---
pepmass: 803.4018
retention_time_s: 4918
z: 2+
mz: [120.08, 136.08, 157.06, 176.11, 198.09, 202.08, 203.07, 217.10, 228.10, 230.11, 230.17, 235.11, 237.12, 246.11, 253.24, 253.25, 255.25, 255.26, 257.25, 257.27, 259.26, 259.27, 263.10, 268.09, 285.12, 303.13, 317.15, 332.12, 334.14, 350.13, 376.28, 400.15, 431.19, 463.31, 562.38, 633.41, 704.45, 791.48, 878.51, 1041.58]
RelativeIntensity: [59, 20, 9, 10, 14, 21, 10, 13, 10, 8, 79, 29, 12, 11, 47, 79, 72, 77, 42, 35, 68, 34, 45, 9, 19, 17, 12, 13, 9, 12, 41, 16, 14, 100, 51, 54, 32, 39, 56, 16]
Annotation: 120.08 immonium F; 136.08 immonium Y; 202.08 internal-SN; 203.07 internal-DS; 228.10 internal-SSA-H2O; 230.11 internal-SAA; 230.17 tag ion; 235.11 a(2); 246.11 internal-SSA; 263.10 b(2); 285.12 internal-SNT-H2O; 303.13 internal-SNT; 317.15 internal-SSAA; 332.12 b(3)-H2O; 350.13 b(3); 376.28 y(1); 463.31 y(2); 562.38 y(3); 633.41 y(4); 704.45 y(5); 791.48 y(6); 878.51 y(7); 1041.58 y(8)
Proposed sequence: FDSNTYSSAAVSK[+229.1629] (99%)
Mass error: +0.3 ppm | Cleavages seen: 10 of 12 | Residues the ladder does not order: F1-D2, N4-T5

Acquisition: Sample organism: Mytilus galloprovincialis. The sample: material: oocytes; multiplexed conditions: seawater control, DMSO 1.5 M, ethylene glycol 1.5 M, each cryoprotectant with flash freezing or monitored slow freezing; fraction: 3. Digestion of the proteins employed trypsin. The mass spectrometer was LTQ Orbitrap Elite.